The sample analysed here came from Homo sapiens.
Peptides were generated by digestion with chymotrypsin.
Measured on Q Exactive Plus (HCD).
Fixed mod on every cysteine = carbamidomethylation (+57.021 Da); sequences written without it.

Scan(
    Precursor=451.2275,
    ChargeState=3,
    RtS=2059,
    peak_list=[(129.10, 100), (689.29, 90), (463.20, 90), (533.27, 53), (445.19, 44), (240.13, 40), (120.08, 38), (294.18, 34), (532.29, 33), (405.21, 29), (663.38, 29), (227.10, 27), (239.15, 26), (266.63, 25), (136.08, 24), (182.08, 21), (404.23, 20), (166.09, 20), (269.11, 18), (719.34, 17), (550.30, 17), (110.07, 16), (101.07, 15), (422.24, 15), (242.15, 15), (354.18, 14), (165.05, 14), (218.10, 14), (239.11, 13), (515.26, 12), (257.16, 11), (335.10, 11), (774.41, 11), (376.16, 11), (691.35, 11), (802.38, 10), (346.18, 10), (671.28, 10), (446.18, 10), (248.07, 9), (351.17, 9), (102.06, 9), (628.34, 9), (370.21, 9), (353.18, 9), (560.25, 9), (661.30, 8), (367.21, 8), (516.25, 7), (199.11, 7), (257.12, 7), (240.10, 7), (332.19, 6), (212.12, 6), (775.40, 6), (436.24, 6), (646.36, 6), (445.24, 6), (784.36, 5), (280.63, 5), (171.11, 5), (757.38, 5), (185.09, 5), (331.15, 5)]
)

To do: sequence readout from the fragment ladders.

Since the precursor at m/z 451.2275 has charge 3+, its neutral mass is 1350.661 Da.

y series, reading in from the C-terminus, initial value water plus a proton (19.018):
y1 166.09: +147.07 = F
y2 294.18: +128.09 = K
y3 422.24: +128.06 = Q
y4 550.30: +128.06 = Q
y5 663.38: +113.08 = L/I
Remainder from the last y ion to MH+: 688.29 = a gap (residues unknown)

For the b series, read from the N-terminus and start from a proton (1.007):
b ion 376.16: +375.15 = a gap (residues unknown)
b ion 463.20: +87.04 = S
b ion 560.25: +97.05 = P
b ion 689.29: +129.04 = E
b ion 802.38: +113.09 = L/I

Together the steps give [375.15 Da]SPELQQKF, with each open stretch written as its mass. Read L as L or I.

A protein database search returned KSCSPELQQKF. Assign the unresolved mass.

375.15 = KSC[Carbamidomethyl] (calculated 375.158)
Its calculated mass is 1350.660 Da, and the precursor gives 1350.661.

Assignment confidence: near certain
Ions assigned: {"y1": 166.09, "y2": 294.18, "y3": 422.24, "y4": 550.30, "y5": 663.38, "y5++": 332.19, "y7++": 445.24, "b3": 376.16, "b4": 463.20, "b5": 560.25, "b5++": 280.63, "b6": 689.29, "b7": 802.38, "y3-H2O": 404.23, "y3-NH3": 405.21, "y4-H2O": 532.29, "y4-NH3": 533.27, "y5-NH3": 646.36, "y6-H2O": 774.41, "y6-NH3": 775.40, "y7-H2O++": 436.24, "b2-NH3": 199.11, "b4-H2O": 445.19, "b6-H2O": 671.28, "b7-H2O": 784.36, "a6": 661.30, "int(SP)": 185.09, "int(PE)": 227.10, "int(LQ)": 242.15, "int(SC)": 248.07, "int(QQ)": 257.12, "int(QK)": 257.16, "int(SCS)": 335.10, "int(LQQ)": 370.21, "imm(Q)": 101.07, "imm(E)": 102.06, "imm(F)": 120.08}